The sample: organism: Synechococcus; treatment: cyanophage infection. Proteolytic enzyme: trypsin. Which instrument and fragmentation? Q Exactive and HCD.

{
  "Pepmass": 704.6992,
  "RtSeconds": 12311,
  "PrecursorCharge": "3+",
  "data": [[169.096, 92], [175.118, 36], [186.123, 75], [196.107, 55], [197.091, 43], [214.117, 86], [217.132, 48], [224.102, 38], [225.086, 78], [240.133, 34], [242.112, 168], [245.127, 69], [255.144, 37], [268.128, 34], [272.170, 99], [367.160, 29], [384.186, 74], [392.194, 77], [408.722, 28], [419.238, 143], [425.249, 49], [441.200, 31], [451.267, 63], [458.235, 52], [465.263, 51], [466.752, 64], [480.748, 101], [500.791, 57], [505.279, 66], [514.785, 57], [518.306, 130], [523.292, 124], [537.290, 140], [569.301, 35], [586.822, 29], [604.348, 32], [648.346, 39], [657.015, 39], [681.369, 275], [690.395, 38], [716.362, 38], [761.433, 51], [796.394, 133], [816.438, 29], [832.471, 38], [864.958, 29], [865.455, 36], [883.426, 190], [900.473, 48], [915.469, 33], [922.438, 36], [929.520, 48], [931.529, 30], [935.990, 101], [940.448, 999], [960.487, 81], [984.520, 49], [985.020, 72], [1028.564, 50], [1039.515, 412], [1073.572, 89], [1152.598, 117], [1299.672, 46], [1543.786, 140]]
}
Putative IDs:
- (cam)-SPAAGKPFFLVGSDYVFPR	moderate
Fragment annotation: {"y1 +R": 175.118, "y2 +P": 272.170, "y3 +F": 419.238, "y4 +V": 518.306, "y5 +Y": 681.369, "y6 +D": 796.394, "y7 +S": 883.426, "y8 +G": 940.448, "y9 +V": 1039.515, "y10 +L": 1152.598, "y11 +F": 1299.672, "y13 +PF": 1543.786, "y15^2 +GK": 864.958, "y16^2 +A": 900.473, "y17^2 +A": 935.990, "y18^2 +P": 984.520, "b2 +(cam)-SP": 242.112, "b4 +AA": 384.186, "b6 +GK": 569.301, "b9 +PFF": 960.487, "b9^2": 480.748, "b10 +L": 1073.572, "b10^2": 537.290, "b11^2 +V": 586.822, "b14^2 +GSD": 716.362, "y2-NH3": 255.144, "y8-H2O": 922.438, "b2-H2O": 224.102, "b7-H2O": 648.346, "a2": 214.117, "internal-PA": 169.096, "internal-GK": 186.123, "internal-PF-CO": 217.132, "internal-PAA": 240.133, "internal-PF": 245.127, "internal-PFF": 392.194, "internal-PAAGK": 425.249, "internal-PFFL": 505.279, "internal-PFFLV": 604.348, "y15^2+i": 865.455, "y18^2+i": 985.020}